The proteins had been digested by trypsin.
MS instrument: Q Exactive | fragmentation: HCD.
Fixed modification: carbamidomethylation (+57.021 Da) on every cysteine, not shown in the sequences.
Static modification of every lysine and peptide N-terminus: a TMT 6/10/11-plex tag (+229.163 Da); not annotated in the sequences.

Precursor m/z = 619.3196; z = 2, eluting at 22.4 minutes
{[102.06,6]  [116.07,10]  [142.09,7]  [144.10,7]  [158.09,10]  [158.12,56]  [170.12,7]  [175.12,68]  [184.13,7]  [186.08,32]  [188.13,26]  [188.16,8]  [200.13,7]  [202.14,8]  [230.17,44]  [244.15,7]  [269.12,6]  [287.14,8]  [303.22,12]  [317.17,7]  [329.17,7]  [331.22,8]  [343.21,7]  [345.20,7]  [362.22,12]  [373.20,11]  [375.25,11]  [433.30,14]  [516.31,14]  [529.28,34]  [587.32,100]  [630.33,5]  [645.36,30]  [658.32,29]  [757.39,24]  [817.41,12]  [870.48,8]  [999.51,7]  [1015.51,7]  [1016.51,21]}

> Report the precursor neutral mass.
Subtract 1.00728 from the m/z and multiply the result by 2: 1236.625 Da.

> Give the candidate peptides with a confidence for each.
TM(+15.99)DEVIER - high, 99%

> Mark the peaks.
175.12 y1+, 516.31 y4+, 645.36 y5+, 331.22 b1+, 158.09 y1-NH3+, 287.14 y2-NH3+, 529.28 b3-CH4SO+, 658.32 b4-CH4SO+, 757.39 b5-CH4SO+, 870.48 b6-CH4SO+, 303.22 a1+, 587.32 prec-CH4SO++, 102.06 imm E, 230.17 intact tag

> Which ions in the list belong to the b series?
b1.

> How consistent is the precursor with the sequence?
Error in ppm: +1.9 (calculated m/z 619.3184).

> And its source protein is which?
Retinal dehydrogenase 2 (Aldh1a2, Q62148), residues 430 to 437.